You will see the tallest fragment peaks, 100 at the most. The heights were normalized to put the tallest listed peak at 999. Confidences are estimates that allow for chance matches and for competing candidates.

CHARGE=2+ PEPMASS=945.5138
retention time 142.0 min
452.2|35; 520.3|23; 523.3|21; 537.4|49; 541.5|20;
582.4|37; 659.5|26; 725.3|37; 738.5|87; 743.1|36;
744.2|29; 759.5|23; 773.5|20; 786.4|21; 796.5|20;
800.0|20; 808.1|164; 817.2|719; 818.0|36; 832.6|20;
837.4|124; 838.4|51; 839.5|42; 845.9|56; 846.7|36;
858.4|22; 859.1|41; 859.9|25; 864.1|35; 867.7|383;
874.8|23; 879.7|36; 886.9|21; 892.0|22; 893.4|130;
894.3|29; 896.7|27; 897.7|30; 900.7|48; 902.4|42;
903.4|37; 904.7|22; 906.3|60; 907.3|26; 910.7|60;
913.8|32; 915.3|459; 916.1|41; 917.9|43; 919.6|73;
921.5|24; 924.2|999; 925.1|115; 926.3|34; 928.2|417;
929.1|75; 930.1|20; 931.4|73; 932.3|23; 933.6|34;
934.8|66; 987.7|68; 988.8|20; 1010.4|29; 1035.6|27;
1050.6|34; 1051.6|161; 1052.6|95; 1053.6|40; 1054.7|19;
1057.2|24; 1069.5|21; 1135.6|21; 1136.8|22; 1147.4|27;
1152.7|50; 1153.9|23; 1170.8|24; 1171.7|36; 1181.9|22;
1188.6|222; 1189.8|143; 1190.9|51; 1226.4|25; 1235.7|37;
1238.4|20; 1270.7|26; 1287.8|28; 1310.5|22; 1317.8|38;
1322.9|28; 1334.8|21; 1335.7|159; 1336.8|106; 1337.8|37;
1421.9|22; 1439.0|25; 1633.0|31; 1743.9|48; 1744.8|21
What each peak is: y15^2 = 817.2; y16^2 = 867.7; y11 = 1188.6; y15-18^2 = 808.1; y10 = 1051.6; y12 = 1335.7; y11 M+1 = 1189.8; y8 = 837.4; y12 M+1 = 1336.8; y10 M+1 = 1052.6; y7 = 738.5; y8 M+1 = 838.4; b10 = 1152.7; b5-18 = 537.4; b16 = 1743.9; b7 = 839.5; b9 = 1053.6; y12-18 = 1317.8; y11-17 = 1171.7; y4 = 452.2; b9-18 = 1035.6; b16 M+1 = 1744.8; y5 = 523.3; b9 M+1 = 1054.7
Proposed peptide: [+43.0058]-LTPSLFHTIVNTASFAK
Posterior probability: 0.85
Also possible: something else, 0.15
Modifications: carbamylation on the N-terminus; Calculated mass: 1889.0047 Da; Error: +4.4 ppm; Intensity explained: 39%; Bond coverage: 10 of 16; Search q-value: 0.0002; Protein: Surfactin synthase subunit 2 (srfAB, Q04747); Order taken from the database: P3-L5, T8-I9, N11-T12, S14-A16

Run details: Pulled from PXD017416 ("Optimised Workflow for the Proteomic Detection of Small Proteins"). Sample species: Bacillus subtilis subsp. subtilis str. 168. Conditions of this sample: strain: 168 trp+; material: cells; extract: Lys-C digest; method: LTQ Orbitrap Elite, CID. Fragment ions were generated by CID. Expect fragment mass errors of up to 0.5 m/z.